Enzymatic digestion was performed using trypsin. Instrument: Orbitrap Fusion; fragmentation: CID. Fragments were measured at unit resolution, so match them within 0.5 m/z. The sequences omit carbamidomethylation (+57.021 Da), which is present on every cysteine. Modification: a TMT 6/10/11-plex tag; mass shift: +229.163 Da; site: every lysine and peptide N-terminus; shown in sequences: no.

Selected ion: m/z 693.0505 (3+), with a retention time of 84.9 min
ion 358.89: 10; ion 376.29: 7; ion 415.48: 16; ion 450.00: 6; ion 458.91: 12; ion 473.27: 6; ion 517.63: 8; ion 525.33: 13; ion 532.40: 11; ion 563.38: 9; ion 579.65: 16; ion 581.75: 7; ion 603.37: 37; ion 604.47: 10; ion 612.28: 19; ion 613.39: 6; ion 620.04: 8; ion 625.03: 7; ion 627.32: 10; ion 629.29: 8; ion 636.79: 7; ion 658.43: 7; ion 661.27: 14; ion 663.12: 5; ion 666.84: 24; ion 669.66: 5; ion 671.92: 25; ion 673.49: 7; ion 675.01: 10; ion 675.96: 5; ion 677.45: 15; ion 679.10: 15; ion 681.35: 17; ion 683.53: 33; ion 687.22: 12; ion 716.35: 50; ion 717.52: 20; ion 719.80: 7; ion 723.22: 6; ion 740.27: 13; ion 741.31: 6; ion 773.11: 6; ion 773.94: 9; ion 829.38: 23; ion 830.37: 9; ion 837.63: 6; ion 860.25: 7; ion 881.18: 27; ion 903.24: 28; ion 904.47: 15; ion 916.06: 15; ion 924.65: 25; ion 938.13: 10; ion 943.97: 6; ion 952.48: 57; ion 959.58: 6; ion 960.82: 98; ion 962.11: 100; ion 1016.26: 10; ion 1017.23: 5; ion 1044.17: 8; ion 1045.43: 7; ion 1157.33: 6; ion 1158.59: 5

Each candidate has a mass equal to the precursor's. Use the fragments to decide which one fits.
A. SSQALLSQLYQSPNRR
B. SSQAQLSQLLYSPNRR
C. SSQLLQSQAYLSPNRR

(A)
Ion matches (b and y): 16 for A, 8 for B and 6 for C.

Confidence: confident, 99%
Peak identities:
629.29 → y(5)
517.63 → y(8)++
625.03 → y(10)++
681.35 → y(11)++
837.63 → y(14)++
881.18 → y(15)++
532.40 → b(3)
603.37 → b(4)
716.35 → b(5)
829.38 → b(6)
579.65 → b(9)++
661.27 → b(10)++
952.48 → b(15)++
612.28 → y(5)-NH3
740.27 → y(6)-NH3
376.29 → a(2)
687.22 → prec-H2O+++
604.47 → b(4) isotope
613.39 → y(5)-NH3 isotope
717.52 → b(5) isotope
741.31 → y(6)-NH3 isotope
830.37 → b(6) isotope